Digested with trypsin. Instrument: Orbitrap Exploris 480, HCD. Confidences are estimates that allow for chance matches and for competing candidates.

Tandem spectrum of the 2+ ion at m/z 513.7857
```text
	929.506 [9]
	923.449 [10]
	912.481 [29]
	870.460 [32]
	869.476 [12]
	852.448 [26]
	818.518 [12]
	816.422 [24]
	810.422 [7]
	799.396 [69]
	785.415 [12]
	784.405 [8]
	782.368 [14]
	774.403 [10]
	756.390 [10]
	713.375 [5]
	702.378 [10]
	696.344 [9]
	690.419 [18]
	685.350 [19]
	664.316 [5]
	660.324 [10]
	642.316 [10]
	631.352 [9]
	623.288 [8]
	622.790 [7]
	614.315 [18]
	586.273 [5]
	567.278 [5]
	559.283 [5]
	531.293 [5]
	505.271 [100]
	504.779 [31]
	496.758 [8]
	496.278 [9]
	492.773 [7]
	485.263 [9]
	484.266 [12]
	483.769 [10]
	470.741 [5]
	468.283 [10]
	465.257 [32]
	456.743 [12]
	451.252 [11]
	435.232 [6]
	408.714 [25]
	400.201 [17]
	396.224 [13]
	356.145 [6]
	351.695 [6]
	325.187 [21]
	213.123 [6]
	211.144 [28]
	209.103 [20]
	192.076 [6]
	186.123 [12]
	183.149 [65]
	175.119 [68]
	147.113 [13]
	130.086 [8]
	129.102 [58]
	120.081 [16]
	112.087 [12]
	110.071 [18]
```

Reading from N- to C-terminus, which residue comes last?
R (arginine).

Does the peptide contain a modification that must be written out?
No reportable modification.

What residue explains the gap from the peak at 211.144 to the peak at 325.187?
For a gap of 114.043, the match is asparagine (N), with residue mass 114.043.

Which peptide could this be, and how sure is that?
PLNAYHRR
Chance of being right: 0.99

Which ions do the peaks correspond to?
505.271 [p-NH3(2+)], 799.396 [y6-NH3], 175.119 [y1], 183.149 [a2], 465.257 [y7(2+)], 504.779 [p-H2O(2+)], 912.481 [y7-NH3], 211.144 [b2], 852.448 [b7], 408.714 [y6(2+)], 816.422 [y6], 325.187 [b3], 685.350 [y5-NH3], 110.071 [imm. H], 614.315 [y4-NH3], 400.201 [y6-NH3(2+)], 396.224 [b4], 456.743 [y7-NH3(2+)], 112.087 [imm. R-NH3], 451.252 [y3-NH3], 702.378 [y5], 468.283 [y3], 929.506 [y7], 696.344 [b6], 351.695 [y5(2+)], 531.293 [a5], 559.283 [b5]

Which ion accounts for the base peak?
The m/z 505.271 peak is p-NH3(2+), meaning the whole peptide after loss of ammonia.

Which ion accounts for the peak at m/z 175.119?
It is y1 at m/z 175.119: the last residue (R), charge 1+.